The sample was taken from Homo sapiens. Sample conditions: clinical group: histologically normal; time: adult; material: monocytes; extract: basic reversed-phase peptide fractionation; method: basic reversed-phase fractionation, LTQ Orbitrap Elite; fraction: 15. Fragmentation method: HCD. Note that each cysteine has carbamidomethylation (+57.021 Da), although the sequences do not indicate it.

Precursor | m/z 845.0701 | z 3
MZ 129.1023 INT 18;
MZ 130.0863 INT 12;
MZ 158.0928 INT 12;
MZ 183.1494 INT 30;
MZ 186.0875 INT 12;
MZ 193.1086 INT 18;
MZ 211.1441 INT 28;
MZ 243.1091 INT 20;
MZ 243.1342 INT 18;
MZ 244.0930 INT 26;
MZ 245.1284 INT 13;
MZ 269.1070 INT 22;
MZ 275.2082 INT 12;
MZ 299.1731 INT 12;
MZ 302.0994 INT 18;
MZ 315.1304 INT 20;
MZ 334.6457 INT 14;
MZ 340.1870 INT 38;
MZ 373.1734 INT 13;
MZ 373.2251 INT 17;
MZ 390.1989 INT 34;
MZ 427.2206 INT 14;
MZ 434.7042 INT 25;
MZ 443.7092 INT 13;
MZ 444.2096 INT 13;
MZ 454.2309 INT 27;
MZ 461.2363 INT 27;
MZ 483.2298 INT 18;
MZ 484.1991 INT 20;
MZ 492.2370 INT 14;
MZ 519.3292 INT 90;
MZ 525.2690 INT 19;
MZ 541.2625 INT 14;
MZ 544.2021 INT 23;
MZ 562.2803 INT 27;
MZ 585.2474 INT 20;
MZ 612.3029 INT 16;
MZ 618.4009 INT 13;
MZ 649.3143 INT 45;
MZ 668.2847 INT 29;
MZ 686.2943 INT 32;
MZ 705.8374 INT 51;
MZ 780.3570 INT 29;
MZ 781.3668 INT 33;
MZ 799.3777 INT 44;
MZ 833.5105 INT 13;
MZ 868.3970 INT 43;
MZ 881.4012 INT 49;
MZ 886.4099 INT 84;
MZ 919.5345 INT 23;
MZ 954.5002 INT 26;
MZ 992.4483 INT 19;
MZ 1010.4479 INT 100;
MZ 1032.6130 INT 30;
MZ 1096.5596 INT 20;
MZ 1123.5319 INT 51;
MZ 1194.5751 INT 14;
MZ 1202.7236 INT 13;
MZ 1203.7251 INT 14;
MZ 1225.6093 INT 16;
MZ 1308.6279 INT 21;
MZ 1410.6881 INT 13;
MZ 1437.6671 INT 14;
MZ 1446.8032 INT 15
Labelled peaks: y3 +NEK = 390.1989 | y4 +A = 461.2363 | y5 +T = 562.2803 | y6 +S = 649.3143 | y7 +M = 780.3570 | y8 +T = 881.4012 | y9 +E = 1010.4479 | y10 +I = 1123.5319 | y11 +A = 1194.5751 | y12 +N = 1308.6279 | y13 +E = 1437.6671 | b2 +HM = 269.1070 | b4 +SQ = 484.1991 | b5 +T = 585.2474 | b6 +T = 686.2943 | b7 +I = 799.3777 | b8 +S = 886.4099 | b8(2+) = 443.7092 | b9(2+) +P = 492.2370 | b10 +L = 1096.5596 | b13 +ENA = 1410.6881 | b13(2+) = 705.8374 | y1-18 = 129.1023 | y1-17 = 130.0863 | y3-17 = 373.1734 | y4-17 = 444.2096 | y9-18 = 992.4483 | b6-18 = 668.2847 | b6-18(2+) = 334.6457 | b7-18 = 781.3668 | b8-18 = 868.3970 | b8-18(2+) = 434.7042 | b9-18(2+) = 483.2298 | NA-28 internal = 158.0928 | PL-28 internal = 183.1494 | NA internal = 186.0875 | PL internal = 211.1441 | LE internal = 243.1342 | EN internal = 244.0930 | NAI internal = 299.1731 | ENA internal = 315.1304 | PLE internal = 340.1870 | SPLE internal = 427.2206 | PLEN internal = 454.2309 | PLENA internal = 525.2690
Peptide call: HMSQTTISPLENAIETMSTANEK
Confidence in the match: 99%
Elemental formula: C104H173N29O40S2 | Bonds covered: 18 of 22 | Protein match: Dedicator of cytokinesis protein 2 (DOCK2, Q92608) | Protein positions: 1486-1508 | Protein's organism: Homo sapiens | Residues the ladder does not order: H1-M2, S3-Q4, N21-K23